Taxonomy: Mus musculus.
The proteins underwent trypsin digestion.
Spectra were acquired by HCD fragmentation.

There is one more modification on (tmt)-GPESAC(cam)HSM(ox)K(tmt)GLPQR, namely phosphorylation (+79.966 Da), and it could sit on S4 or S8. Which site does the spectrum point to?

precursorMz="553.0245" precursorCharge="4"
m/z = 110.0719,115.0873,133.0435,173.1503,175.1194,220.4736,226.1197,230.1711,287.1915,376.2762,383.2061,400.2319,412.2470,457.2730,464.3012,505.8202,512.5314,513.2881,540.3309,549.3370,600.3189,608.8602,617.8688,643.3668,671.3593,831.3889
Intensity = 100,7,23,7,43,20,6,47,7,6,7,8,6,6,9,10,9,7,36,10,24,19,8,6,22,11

The site is S8, that is, (tmt)-GPESAC(cam)HS(ph)M(ox)K(tmt)GLPQR. The ions b4 at 600.3189, b5 at 671.3593 and b6 at 831.3889 fit S8 and not S4.

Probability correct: 0.99
Peak identities:
mz,ion
110.0719,imm(H)
230.1711,intact tag
175.1194,y1
600.3189,b4
133.0435,imm(C(cam))
671.3593,b5
831.3889,b6
464.3012,y6++
400.2319,y3
513.2881,b3
383.2061,y3-NH3
287.1915,b1
643.3668,a5
226.1197,int. PQ